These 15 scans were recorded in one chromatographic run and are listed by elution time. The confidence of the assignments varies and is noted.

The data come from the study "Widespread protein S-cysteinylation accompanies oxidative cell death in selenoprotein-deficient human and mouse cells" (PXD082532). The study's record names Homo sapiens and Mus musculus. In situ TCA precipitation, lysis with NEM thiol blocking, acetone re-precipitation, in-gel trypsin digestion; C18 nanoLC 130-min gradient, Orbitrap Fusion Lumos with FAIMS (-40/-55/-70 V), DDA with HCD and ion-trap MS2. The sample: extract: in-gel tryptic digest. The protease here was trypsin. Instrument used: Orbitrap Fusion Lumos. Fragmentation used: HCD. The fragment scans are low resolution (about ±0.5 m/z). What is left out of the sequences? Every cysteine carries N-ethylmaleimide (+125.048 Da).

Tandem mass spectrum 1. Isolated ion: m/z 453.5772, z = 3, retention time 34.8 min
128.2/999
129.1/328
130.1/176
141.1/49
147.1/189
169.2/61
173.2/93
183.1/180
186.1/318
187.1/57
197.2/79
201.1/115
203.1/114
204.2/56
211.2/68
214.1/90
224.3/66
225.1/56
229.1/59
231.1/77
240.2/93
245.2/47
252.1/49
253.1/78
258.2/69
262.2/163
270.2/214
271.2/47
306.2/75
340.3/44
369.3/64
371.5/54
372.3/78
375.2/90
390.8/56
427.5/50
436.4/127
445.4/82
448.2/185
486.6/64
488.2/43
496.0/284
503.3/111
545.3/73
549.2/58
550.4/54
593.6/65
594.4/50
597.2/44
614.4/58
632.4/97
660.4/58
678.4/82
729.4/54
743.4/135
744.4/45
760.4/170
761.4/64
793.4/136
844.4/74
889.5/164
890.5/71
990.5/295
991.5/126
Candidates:
1. [+42.0106]-KSQEEVEVAGIK (75%)
Fragment assignments: y1 (147.1), b2-H2O (240.2), b2 (258.2), b3-NH3 (369.3), b6++ (372.3), b6 (743.4), b6 isotope (744.4), y8 (844.4)

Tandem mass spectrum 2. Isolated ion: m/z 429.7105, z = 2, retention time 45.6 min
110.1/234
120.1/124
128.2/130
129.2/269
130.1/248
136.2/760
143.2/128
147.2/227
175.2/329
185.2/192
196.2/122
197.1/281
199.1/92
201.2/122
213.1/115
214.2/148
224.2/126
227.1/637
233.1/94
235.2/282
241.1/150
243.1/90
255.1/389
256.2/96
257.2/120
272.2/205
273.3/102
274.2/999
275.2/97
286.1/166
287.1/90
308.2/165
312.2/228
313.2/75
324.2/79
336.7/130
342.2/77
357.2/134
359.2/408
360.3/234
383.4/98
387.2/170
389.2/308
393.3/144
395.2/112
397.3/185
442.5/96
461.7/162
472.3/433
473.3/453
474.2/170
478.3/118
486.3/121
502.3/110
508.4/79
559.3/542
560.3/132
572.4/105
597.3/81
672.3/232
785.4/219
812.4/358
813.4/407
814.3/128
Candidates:
1. CAGIDVR (95%)
Modified residues: only the fixed ones
Elemental formula: C35H59N11O12S
Calculated mass: 857.4065 Da
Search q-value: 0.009
Fragment assignments: y1 (175.2), a1 (201.2), y2-NH3 (257.2), a2 (272.2), y2 (274.2), b3 (357.2), y3 (389.2), y4 (502.3), y5 (559.3), y5 isotope (560.3)

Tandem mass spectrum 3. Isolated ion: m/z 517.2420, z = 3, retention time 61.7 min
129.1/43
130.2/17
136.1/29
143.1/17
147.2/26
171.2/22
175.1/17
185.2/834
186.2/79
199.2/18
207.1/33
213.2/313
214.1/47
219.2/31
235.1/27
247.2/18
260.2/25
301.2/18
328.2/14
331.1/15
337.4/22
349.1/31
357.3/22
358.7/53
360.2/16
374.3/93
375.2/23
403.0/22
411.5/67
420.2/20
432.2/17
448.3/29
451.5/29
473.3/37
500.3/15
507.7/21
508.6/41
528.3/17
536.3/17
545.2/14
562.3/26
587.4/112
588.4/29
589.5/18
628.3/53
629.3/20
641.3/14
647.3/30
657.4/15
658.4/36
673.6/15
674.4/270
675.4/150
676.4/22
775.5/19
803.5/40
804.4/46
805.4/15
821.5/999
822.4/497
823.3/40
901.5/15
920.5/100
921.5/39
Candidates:
1. EQDYLCHVYVR (90%)
Modified residues: only the fixed ones
Elemental formula: C69H100N18O21S
Calculated mass: 1548.7031 Da
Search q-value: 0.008
Taxon: Homo sapiens
Fragment assignments: immonium Y (136.1), y5++ (337.4), y3-NH3 (420.2)

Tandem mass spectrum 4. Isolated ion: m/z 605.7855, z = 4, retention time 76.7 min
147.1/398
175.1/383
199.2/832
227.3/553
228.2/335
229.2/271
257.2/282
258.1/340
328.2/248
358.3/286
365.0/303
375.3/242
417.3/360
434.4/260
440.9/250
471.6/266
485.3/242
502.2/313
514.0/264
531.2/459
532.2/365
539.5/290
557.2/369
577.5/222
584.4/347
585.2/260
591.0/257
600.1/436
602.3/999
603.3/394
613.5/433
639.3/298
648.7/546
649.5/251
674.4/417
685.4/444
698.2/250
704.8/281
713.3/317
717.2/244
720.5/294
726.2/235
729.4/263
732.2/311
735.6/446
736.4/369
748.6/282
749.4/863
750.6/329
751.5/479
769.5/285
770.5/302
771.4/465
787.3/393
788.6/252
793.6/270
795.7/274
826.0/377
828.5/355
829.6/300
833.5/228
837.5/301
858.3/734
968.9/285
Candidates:
1. ILQEYVEHQVDDAMM[+15.9949]ANAAQK (90%)
2. ILQEYVEHQVDDAM[+15.9949]MANAAQK (5%)
Modified residues: oxidation on M15
Elemental formula: C102H162N28O36S2
Calculated mass: 2419.1148 Da
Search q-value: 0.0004
Taxon: Homo sapiens
Fragment assignments, assuming the first: y1 (147.1), a2 (199.2), b2 (227.3), y2-H2O (257.2), y3-H2O (328.2), y7++ (375.3), y4 (417.3), y8++ (440.9), y5 (531.2), y6-H2O (584.4), y6 (602.3), y6 isotope (603.3), y13++ (704.8), b6-NH3 (729.4), b12++ (735.6), y7 (749.4), y7 isotope (750.6), y17++ (968.9)

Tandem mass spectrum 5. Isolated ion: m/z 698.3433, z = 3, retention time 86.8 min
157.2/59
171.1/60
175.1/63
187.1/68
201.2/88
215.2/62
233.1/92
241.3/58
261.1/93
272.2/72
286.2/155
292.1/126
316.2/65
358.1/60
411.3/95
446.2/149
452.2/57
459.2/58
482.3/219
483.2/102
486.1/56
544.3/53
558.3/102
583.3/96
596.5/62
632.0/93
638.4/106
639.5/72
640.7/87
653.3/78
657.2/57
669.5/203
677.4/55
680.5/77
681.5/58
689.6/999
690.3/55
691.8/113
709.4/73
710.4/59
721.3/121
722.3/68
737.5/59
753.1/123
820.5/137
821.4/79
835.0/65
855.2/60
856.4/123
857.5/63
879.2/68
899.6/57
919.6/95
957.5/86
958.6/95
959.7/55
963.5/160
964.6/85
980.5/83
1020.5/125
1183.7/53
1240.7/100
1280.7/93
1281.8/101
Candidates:
1. LGDVGM[+15.9949]AELCPGLLHPSSR (99%)
Modified residues: oxidation on M6
Elemental formula: C89H145N25O29S2
Calculated mass: 2092.0081 Da
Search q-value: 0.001
Taxon: Homo sapiens
Fragment assignments: y1-H2O (157.2), b2 (171.1), y1 (175.1), b3 (286.2), y5++ (292.1), y4 (446.2), y9++ (482.3), y5 (583.3), y10++ (596.5), y13++ (753.1), y15++ (855.2), y9 (963.5), y9 isotope (964.6)

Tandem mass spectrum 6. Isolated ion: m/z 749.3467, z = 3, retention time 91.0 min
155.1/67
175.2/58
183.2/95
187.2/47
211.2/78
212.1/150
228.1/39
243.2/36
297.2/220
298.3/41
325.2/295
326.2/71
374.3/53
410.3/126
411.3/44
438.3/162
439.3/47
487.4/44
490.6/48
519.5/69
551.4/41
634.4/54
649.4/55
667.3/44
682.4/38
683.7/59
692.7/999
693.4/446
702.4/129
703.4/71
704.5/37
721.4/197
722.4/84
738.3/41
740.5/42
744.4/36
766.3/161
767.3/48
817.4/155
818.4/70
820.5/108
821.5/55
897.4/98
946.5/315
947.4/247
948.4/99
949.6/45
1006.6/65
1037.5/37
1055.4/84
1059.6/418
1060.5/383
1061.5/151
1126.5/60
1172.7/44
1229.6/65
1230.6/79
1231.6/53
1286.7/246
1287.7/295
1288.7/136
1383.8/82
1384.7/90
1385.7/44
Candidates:
1. CEHDGVMTGANGEVSFINIK (99%)
Modified residues: only the fixed ones
Elemental formula: C95H148N26O33S2
Calculated mass: 2245.0144 Da
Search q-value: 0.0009
Fragment assignments: y2-NH3 (243.2), b5-H2O++ (325.2), y3 (374.3), y4 (487.4), y5 (634.4), b12++ (649.4), b5 (667.3), y6 (721.4), y6 isotope (722.4), a6 (738.3), b6 (766.3), b6 isotope (767.3), y7 (820.5), y7 isotope (821.5), b7 (897.4), y9 (1006.6), b9-H2O (1037.5), b9 (1055.4), b10 (1126.5), y12-H2O (1230.6), y12-H2O isotope (1231.6)

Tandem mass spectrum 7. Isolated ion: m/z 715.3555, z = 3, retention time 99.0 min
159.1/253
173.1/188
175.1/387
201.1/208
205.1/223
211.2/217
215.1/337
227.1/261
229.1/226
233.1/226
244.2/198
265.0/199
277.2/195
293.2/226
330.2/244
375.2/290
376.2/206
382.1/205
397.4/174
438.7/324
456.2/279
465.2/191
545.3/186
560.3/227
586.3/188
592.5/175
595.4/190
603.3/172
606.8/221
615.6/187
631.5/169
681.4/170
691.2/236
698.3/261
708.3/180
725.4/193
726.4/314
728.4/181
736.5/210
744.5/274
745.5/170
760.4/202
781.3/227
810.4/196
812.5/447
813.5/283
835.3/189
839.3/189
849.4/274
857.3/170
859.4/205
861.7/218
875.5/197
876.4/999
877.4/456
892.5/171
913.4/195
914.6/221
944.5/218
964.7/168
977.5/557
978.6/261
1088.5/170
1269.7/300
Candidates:
1. MTLDTLSIYETPSM[+15.9949]GLLDK (90%)
Modified residues: oxidation on M14
Elemental formula: C93H154N20O33S2
Calculated mass: 2143.0429 Da
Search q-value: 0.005
Fragment assignments: a2 (205.1), b2-H2O (215.1), b2 (233.1), y2-H2O (244.2), y3 (375.2), y8++ (438.7), y5 (545.3), y13-H2O++ or b13++ (726.4), y8-NH3 (859.4), b8 (875.5), y8 (876.4), y8 isotope (877.4), y9 (977.5), y9 isotope (978.6), y10-H2O (1088.5), y11 (1269.7)

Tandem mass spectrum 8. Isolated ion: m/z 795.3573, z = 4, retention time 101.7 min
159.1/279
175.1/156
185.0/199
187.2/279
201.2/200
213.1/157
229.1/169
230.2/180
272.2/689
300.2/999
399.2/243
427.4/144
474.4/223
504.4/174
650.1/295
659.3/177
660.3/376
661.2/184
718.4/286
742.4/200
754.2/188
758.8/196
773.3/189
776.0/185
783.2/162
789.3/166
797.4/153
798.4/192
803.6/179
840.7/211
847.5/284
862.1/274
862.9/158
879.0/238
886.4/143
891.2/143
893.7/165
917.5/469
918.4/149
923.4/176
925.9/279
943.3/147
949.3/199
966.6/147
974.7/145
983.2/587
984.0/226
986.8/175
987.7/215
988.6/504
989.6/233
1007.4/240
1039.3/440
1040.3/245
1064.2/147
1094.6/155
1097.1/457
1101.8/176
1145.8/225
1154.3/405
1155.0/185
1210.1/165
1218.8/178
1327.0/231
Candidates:
1. LWLDNTENDLNQGDDHGFSPLHWACR (99%)
Modified residues: only the fixed ones
Elemental formula: C139H196N40O45S
Calculated mass: 3177.3999 Da
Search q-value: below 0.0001
Fragment assignments: immonium W (159.1), y1 (175.1), a2 (272.2), b2 (300.2), y5++ (399.2), y3 (474.4), y7++ (504.4), y4 (660.3), y4 isotope (661.2), y11++ (718.4), y12++ (776.0), y5 (797.4), y14++ (862.1), y15++ (925.9), y16++ (983.2), y7 (1007.4), y17++ (1039.3), y8 (1094.6), y18++ (1097.1), y19++ (1154.3), y20++ (1218.8)

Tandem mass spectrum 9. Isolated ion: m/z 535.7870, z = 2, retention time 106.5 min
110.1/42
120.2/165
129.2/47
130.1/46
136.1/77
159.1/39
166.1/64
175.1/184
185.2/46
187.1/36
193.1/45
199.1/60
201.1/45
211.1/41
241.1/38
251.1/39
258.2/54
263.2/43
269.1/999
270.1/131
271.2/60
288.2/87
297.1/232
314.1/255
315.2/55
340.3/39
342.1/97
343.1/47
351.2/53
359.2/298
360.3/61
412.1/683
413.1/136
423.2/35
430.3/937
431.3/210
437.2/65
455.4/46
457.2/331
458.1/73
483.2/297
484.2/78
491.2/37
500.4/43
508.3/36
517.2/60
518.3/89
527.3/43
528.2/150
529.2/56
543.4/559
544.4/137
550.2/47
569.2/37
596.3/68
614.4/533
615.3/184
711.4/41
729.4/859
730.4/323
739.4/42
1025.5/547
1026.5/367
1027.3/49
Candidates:
1. CLDALAALR (99%)
Modified residues: only the fixed ones
Elemental formula: C46H79N13O14S
Calculated mass: 1069.5590 Da
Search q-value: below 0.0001
Fragment assignments: y1 (175.1), a1 (201.1), y2 (288.2), a2 (314.1), b2 (342.1), y3 (359.2), y3 isotope (360.3), y4 (430.3), y4 isotope (431.3), b3 (457.2), b3 isotope (458.1), b4 (528.2), b4 isotope (529.2), y5 (543.4), y5 isotope (544.4), y6 (614.4), y6 isotope (615.3), y7-H2O (711.4), y7 (729.4), y7 isotope (730.4)

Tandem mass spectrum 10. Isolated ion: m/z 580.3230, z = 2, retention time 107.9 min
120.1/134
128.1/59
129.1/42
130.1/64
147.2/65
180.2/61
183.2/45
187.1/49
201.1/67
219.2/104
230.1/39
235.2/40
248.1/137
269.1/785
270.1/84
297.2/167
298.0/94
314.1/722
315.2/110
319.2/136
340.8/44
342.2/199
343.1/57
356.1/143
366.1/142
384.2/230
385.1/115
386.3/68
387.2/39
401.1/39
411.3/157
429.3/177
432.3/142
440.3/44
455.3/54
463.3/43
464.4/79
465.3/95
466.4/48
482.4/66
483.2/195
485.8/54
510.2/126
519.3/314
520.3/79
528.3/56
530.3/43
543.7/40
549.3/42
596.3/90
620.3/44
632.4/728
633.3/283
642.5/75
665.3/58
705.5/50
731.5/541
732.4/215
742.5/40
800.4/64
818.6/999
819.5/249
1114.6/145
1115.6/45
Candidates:
1. CLSVISLATK (99%)
Modified residues: only the fixed ones
Elemental formula: C51H90N12O16S
Calculated mass: 1158.6318 Da
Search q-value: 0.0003
Fragment assignments: y1-NH3 (130.1), y1 (147.2), a1 (201.1), y2-H2O (230.1), y2 (248.1), a2 (314.1), y3 (319.2), b2 (342.2), a3 (401.1), b3-H2O (411.3), b3 (429.3), y4 (432.3), b4-H2O (510.2), y5 (519.3), y5 isotope (520.3), b4 (528.3), y6 (632.4), y6 isotope (633.3), y7 (731.5), y7 isotope (732.4), y8-H2O (800.4), y8 (818.6), y8 isotope (819.5)

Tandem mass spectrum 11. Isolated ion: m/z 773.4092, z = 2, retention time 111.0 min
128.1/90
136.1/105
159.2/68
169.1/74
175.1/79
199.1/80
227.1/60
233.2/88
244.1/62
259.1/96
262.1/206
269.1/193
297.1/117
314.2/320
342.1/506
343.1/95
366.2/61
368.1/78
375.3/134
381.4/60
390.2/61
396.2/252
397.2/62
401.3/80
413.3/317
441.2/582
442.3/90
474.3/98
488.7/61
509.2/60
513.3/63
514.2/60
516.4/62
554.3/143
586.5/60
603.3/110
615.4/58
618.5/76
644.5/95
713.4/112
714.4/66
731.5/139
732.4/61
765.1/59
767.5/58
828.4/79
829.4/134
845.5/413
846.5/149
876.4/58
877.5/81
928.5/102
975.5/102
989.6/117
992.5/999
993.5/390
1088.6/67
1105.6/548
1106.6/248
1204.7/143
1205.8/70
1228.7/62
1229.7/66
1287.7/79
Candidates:
1. CLVIFNQEVISR (99%)
Modified residues: only the fixed ones
Elemental formula: C69H112N18O20S
Calculated mass: 1544.8021 Da
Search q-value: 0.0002
Fragment assignments: y1 (175.1), y2-H2O (244.1), y2 (262.1), a2 (314.2), b2 (342.1), y6++ (366.2), y3 (375.3), a3 (413.3), b3 (441.2), b3 isotope (442.3), y4 (474.3), b4 (554.3), y5 (603.3), y6-H2O (713.4), y6 (731.5), y6 isotope (732.4), y7-NH3 (828.4), y7 (845.5), y7 isotope (846.5), y8-NH3 (975.5), y8 (992.5), y8 isotope (993.5), y9-NH3 (1088.6), y9 (1105.6), y9 isotope (1106.6), y10 (1204.7), y10 isotope (1205.8)

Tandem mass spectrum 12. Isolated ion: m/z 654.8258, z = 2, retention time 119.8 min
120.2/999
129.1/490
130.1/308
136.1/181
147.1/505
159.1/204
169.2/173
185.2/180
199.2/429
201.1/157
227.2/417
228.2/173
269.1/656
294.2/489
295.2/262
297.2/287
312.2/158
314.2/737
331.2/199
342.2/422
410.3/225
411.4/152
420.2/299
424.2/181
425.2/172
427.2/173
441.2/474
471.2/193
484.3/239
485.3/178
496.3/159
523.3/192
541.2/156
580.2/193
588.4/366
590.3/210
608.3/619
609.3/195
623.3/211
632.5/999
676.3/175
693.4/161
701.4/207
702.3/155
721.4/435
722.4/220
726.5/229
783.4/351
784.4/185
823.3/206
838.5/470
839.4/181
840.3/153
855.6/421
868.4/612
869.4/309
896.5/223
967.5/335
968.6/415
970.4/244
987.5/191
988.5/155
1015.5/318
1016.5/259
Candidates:
1. CLEHLFFFK (99%)
Modified residues: only the fixed ones
Elemental formula: C65H89N13O14S
Calculated mass: 1307.6373 Da
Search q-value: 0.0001
Fragment assignments: immonium F (120.2), y1-H2O (129.1), y1 (147.1), a1 (201.1), y2 (294.2), a2 (314.2), b2 (342.2), y3-NH3 (424.2), y3 (441.2), b3 (471.2), y7++ (484.3), a4 (580.2), y4 (588.4), b4-H2O (590.3), b4 (608.3), b4 isotope (609.3), a5 (693.4), y5 (701.4), b5 (721.4), b5 isotope (722.4), y6 (838.5), y6 isotope (839.4), b6 (868.4), b6 isotope (869.4), y7 (967.5), a7 (987.5), b7 (1015.5), b7 isotope (1016.5)

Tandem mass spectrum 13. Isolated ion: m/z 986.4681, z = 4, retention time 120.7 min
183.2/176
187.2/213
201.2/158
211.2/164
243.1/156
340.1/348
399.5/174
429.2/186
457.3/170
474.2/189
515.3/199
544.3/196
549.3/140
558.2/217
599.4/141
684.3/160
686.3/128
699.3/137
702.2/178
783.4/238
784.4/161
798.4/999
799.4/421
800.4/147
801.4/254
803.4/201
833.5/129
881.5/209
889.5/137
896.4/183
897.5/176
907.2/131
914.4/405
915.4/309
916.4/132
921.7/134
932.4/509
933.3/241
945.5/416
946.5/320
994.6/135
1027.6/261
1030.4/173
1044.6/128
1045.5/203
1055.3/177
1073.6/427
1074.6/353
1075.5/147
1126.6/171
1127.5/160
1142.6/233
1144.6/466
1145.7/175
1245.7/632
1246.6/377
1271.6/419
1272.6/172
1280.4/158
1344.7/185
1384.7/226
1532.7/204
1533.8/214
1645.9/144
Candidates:
1. VTEDENDEPIEIPSEDDGTVLLSTVTAQFPGACGLR (90%)
Modified residues: only the fixed ones
Elemental formula: C168H264N42O65S
Calculated mass: 3941.8364 Da
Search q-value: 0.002
Fragment assignments: b2-H2O (183.2), b2 (201.2), b9++ (515.3), y7 (798.4), y7 isotope (799.4), b7 (803.4), b8-H2O (914.4), b8 (932.4), b8 isotope (933.3), y8 (945.5), y8 isotope (946.5), y9 (1073.6), y9 isotope (1074.6), y10-H2O (1126.6), b10 (1142.6), y10 (1144.6), y10 isotope (1145.7), y11 (1245.7), y11 isotope (1246.6), b11 (1271.6), b11 isotope (1272.6), y24++ (1280.4), y12 (1344.7), b12 (1384.7), y14 (1532.7), y14 isotope (1533.8), y15 (1645.9)

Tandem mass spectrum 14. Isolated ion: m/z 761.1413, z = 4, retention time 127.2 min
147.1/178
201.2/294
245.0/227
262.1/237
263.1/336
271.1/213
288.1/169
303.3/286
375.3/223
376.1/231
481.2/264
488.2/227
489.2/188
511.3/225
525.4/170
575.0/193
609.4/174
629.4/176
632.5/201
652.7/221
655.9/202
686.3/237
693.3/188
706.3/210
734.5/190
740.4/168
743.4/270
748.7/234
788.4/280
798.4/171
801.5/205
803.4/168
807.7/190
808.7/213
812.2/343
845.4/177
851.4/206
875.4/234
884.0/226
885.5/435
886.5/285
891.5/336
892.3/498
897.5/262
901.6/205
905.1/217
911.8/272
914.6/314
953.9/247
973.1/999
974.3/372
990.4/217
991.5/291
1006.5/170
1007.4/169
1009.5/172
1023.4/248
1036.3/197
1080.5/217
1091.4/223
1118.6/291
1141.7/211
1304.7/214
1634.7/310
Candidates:
1. GM[+15.9949]GILGLINLVYFSENYTSEAHQILSR (90%)
Modified residues: oxidation on M2
Elemental formula: C136H213N35O42S
Calculated mass: 3040.5328 Da
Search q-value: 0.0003
Fragment assignments: y2 or b3 (262.1), y3 (375.3), b5 or y4 (488.2), a8 (743.4), b15-H2O++ (803.4), b15++ (812.2), b9 (885.5), b9 isotope (886.5), y15++ (891.5), y16++ (973.1), y10 (1141.7), y11 (1304.7), y14 (1634.7)

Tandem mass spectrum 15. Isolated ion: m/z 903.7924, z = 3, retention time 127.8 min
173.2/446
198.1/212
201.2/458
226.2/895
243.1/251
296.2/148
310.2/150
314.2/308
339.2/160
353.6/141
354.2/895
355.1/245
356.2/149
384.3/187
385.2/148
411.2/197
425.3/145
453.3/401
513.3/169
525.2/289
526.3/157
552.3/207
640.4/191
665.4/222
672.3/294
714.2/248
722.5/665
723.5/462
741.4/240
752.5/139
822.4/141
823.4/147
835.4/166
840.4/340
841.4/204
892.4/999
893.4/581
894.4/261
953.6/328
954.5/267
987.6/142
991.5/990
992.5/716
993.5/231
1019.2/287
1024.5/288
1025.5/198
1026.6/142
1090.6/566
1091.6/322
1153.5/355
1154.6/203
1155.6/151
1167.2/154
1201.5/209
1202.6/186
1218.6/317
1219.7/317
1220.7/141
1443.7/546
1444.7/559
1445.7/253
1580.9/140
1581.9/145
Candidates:
1. EALAQCVLAEIPQQVVGYFNTYK (99%)
Modified residues: only the fixed ones
Elemental formula: C124H189N29O37S
Calculated mass: 2708.3520 Da
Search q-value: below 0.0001
Fragment assignments: a2 (173.2), b2 (201.2), b3-H2O (296.2), y2 (310.2), b3 (314.2), y3 (411.2), b5 (513.3), y4 (525.2), y5 (672.3), y12++ (722.5), b6 (741.4), b7-H2O (822.4), b7-NH3 (823.4), y6 (835.4), b7 (840.4), b7 isotope (841.4), y7 (892.4), y7 isotope (893.4), b8 (953.6), y8 (991.5), y8 isotope (992.5), b9 (1024.5), b9 isotope (1025.5), y9 (1090.6), y9 isotope (1091.6), b10 (1153.5), b10 isotope (1154.6), y10-NH3 (1201.5), y10-NH3 isotope (1202.6), y10 (1218.6), y12 (1443.7), y12 isotope (1444.7)